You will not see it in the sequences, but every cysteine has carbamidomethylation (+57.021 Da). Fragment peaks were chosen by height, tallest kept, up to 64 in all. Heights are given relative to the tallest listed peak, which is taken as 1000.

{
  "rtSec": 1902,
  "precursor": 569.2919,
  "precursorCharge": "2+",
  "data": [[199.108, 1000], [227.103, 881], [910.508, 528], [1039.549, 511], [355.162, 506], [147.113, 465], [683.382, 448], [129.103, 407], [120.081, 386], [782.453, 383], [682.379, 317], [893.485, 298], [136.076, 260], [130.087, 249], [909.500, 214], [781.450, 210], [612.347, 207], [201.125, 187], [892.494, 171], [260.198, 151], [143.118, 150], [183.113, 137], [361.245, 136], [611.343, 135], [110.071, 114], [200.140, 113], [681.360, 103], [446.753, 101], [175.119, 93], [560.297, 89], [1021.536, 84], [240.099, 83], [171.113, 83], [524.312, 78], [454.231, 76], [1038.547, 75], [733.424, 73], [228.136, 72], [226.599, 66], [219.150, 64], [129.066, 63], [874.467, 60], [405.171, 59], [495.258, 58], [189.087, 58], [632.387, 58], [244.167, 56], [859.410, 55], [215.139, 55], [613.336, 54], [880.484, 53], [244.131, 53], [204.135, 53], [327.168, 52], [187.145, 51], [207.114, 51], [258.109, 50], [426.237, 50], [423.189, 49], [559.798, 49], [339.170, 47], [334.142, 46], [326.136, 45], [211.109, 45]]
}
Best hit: EVDLSVYQGK
Certainty: 0.90
PTMs: none | Formula: C50H80N12O18 | Share of listed intensity explained: 18% | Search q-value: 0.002 | Order not shown by the fragments: E1-L4, S5-V6, Y7-Q8
Fragment ions:
* 147.11 = y1
* 129.10 = y1-H2O
* 136.08 = imm(Y)
* 130.09 = y1-NH3
* 201.13 = a2
* 681.36 = y6
* 560.30 = prec-H2O(2+)
* 495.26 = y4
* 204.14 = y2
* 326.14 = b3-H2O
* 211.11 = b2-H2O

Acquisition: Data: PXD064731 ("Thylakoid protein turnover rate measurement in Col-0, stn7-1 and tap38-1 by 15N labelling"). In terms of species, the sample is from Arabidopsis thaliana. Sample conditions: strain: Col-0; genotype: wild type; treatment: 15N metabolic labelling. The enzyme used for digestion was trypsin. Acquisition: HCD on Orbitrap Exploris 240.